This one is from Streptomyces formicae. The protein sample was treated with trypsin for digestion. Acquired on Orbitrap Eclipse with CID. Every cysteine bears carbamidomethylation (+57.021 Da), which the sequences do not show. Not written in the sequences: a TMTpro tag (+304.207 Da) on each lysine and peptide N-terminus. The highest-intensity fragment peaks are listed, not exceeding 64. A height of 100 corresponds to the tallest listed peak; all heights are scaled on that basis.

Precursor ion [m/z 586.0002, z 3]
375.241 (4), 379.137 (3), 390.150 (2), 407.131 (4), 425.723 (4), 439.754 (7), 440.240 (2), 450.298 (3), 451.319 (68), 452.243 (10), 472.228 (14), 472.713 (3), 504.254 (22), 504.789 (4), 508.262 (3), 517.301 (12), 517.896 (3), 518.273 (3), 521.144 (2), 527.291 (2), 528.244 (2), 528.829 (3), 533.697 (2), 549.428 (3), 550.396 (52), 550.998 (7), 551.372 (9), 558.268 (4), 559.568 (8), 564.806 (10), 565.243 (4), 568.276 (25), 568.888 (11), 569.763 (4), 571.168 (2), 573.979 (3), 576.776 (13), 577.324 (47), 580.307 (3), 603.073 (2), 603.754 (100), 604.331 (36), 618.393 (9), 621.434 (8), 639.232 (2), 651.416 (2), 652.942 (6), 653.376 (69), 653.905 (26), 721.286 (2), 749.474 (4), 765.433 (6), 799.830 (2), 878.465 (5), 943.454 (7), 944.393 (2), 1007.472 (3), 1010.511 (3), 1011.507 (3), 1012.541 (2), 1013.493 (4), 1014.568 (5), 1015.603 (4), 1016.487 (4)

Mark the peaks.
451.319 [y1 +K], 550.396 [y2 +V], 621.434 [y3 +A], 749.474 [y4 +Q], 375.241 [y4++], 439.754 [y5++ +E], 878.465 [b6], 1007.472 [b7 +E], 653.376 [y9-H2O++], 580.307 [precursor-NH3+++]

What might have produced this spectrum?
GAANPYEQAVK, probability 99%

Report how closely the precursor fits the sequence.
By calculation the m/z is 586.0010, which means an error of -1.4 ppm.